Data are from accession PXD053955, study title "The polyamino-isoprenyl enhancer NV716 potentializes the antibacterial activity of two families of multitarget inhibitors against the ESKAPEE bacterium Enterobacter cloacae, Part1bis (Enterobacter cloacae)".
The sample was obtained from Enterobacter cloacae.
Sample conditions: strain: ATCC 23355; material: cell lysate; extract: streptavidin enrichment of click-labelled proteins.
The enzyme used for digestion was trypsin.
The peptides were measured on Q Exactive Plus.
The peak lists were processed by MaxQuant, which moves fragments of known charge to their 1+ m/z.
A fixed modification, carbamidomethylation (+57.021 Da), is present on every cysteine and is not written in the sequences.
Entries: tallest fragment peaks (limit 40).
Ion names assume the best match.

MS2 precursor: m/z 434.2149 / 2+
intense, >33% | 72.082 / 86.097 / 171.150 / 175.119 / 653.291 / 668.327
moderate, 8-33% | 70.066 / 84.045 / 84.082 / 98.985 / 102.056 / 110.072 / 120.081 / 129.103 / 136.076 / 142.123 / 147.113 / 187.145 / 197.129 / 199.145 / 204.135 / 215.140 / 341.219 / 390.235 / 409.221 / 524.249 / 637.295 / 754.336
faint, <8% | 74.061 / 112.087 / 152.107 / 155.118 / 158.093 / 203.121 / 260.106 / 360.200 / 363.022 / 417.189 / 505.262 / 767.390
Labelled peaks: 175.119 y1 +R | 409.221 y3 +SF | 524.249 y4 +N[+0.9840] | 653.291 y5 +E | 754.336 y6 +T | 215.140 b2 +LT | 158.093 y1-NH3 | 197.129 b2-H2O | 187.145 a2 | 74.061 imm(T) | 84.045 imm(E-H2O) | 86.097 imm(L/I) | 102.056 imm(E) | 112.087 imm(R-NH3) | 120.081 imm(F)
Best match: LTEN[+0.9840]SFR
Estimated confidence: 99%
Formula: C37H58N10O14 | Theoretical neutral mass: 866.4134 Da | Matched intensity: 44% | Backbone bonds with an ion: 5 of 6 | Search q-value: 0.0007 | Neutral mass: 866.415 Da